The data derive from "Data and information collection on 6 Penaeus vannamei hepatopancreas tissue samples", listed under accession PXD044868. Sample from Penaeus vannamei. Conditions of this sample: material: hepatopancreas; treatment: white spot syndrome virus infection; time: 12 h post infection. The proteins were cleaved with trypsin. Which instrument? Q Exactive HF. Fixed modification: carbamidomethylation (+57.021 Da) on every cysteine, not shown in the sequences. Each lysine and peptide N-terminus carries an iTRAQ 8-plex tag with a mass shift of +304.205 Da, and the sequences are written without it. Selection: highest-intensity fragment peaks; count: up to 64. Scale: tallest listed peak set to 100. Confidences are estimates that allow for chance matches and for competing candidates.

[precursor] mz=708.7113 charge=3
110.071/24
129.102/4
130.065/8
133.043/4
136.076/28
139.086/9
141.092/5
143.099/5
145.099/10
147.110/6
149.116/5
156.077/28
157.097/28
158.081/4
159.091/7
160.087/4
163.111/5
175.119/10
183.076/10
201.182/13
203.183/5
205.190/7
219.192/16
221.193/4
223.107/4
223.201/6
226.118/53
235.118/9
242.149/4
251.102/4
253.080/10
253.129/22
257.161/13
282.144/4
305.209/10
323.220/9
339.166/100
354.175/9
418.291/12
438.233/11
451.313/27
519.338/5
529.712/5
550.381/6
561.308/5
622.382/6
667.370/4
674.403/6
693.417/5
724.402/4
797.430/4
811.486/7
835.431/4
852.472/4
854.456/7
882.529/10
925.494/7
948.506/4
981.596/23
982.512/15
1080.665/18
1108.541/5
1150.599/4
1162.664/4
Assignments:
mz,ion
110.071,imm H
136.076,imm Y
156.077,y1+
235.118,y2-H2O+
253.129,y2+
354.175,y3+
418.291,b1+
519.338,b2+
797.430,b4+
854.456,b5+
925.494,b6+
982.512,b7+
1150.599,b9-H2O+
Shortlist:
  LTYDGAGVSYVNILTPH | very strong
Modifications: only the fixed ones | Bond coverage: 9 of 16 | Protein: Glutamate gated chloride channel (C7M84_021173, A0A3R7LRM3) | Residues: 89-105 | Neutral mass: 2123.112 Da | Order not fixed by the main ion series: Y3-D4, V8-L14